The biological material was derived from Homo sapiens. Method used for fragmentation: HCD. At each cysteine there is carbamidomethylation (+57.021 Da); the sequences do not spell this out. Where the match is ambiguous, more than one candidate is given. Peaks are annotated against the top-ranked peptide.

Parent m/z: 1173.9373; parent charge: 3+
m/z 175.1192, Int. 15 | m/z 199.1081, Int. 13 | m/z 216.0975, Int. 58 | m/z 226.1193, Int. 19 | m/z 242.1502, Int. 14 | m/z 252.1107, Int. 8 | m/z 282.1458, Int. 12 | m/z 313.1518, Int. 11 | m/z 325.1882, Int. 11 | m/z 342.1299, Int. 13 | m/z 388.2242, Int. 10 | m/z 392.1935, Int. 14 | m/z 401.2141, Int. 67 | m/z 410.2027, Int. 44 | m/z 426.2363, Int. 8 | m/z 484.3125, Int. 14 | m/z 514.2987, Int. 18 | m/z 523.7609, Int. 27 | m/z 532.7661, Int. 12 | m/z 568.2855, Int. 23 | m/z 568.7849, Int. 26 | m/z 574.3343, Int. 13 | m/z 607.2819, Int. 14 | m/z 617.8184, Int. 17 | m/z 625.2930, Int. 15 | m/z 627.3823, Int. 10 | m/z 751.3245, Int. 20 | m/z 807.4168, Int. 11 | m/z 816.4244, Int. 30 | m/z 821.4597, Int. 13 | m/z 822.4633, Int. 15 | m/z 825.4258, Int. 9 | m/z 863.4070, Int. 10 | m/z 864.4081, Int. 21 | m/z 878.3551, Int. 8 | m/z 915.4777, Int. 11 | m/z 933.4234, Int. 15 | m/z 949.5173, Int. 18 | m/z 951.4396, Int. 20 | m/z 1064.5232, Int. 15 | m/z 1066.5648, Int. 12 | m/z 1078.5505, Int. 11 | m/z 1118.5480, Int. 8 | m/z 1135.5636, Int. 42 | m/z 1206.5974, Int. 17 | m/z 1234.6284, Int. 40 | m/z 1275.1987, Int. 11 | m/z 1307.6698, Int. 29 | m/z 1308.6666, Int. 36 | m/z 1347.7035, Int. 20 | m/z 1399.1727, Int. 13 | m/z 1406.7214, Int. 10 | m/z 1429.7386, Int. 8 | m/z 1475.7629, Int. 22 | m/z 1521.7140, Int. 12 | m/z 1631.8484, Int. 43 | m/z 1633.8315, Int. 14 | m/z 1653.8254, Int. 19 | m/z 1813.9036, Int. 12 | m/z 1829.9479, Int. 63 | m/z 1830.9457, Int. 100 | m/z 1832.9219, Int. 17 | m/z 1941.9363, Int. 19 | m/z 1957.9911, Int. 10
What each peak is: 175.1192 [y1 +R]; 401.2141 [y3 +PE]; 514.2987 [y4 +L]; 627.3823 [y5 +L]; 821.4597 [y7 +GH]; 949.5173 [y8 +Q]; 1078.5505 [y9 +E]; 1307.6698 [y11 +TQ]; 1406.7214 [y12 +V]; 1631.8484 [y14 +PQ]; 816.4244 [y14(2+)]; 1829.9479 [y16 +PT]; 915.4777 [y16(2+)]; 1957.9911 [y17 +Q]; 216.0975 [b2 +SQ]; 313.1518 [b3 +P]; 410.2027 [b4 +P]; 625.2930 [b6 +SQ]; 807.4168 [y14-H2O(2+)]; 392.1935 [b4-H2O]; 607.2819 [b6-H2O]; 282.1458 [internal-PPS]; 325.1882 [internal-PQV]; 342.1299 [internal-PED]; 426.2363 [internal-TPQV]; 1308.6666 [y11 13C]; 1830.9457 [y16 13C]
Proposed peptide: SQPPSQPEDLSLAVLQPTPQVTQEQGHLLPER
Probability: 99%
Other candidates: n/a
Molecular formula: C153H247N43O52 | Calculated monoisotopic mass: 3518.8005 Da | Mass error: -3.0 ppm | Share of listed intensity explained: 53% | Source protein: Pinin (PNN, Q9H307) | Residues the ladder does not order: S1-Q2, S5-Q6, P7-L15, P17-T18, P19-Q20, T22-Q23, G26-H27, P30-E31